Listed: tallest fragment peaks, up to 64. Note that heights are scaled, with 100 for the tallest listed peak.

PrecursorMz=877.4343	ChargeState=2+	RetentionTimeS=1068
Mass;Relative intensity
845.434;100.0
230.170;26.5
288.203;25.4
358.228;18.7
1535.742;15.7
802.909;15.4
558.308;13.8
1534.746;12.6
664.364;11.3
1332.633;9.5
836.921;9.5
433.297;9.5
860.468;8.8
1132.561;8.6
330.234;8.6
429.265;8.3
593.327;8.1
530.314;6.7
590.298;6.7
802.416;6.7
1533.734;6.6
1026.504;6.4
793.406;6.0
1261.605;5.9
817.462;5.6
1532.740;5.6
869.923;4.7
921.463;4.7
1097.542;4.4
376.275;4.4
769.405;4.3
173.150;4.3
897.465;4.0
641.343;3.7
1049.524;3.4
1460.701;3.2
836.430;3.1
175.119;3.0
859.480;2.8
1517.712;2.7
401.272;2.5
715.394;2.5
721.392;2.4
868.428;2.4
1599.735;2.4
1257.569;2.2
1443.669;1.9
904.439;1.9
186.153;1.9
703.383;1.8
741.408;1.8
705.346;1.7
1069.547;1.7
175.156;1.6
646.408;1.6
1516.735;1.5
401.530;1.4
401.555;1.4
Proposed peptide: [+229.1629]-QAEM[+15.9949]QQEAC[+57.0215]GK[+229.1629]
Reliability: confident
Modifications: a TMT 6/10/11-plex tag on the N-terminus, oxidation on M4, carbamidomethylation on C9 and a TMT 6/10/11-plex tag on K11
Elemental formula: C65[13C]8H122N18[15N]2O25S2
Cleavages seen: 10 of 10
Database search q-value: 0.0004
Protein's organism: Rattus norvegicus
Neutral mass: 1752.854 Da
Order not shown by the fragments: none
Assigned peaks: 230.17 intact tag, 330.23 a1, 358.23 b1, 376.28 y1, 401.27 a2, 429.27 b2, 433.30 y2, 530.31 a3, 558.31 b3, 593.33 y3, 641.34 b4-CH4SO, 664.36 y4, 705.35 b4, 769.41 b5-CH4SO, 793.41 y5, 845.43 precursor-CH4SO++, 868.43 precursor-H2O++, 897.47 b6-CH4SO, 904.44 y6-NH3, 921.46 y6, 1026.50 b7-CH4SO, 1049.52 y7, 1097.54 b8-CH4SO, 1132.56 y8-CH4SO, 1257.57 b9-CH4SO, 1261.61 y9-CH4SO, 1332.63 y10-CH4SO

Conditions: The specimen is from Rattus norvegicus. Protease used: trypsin. The instrument in this experiment was Q Exactive; ions were fragmented by HCD.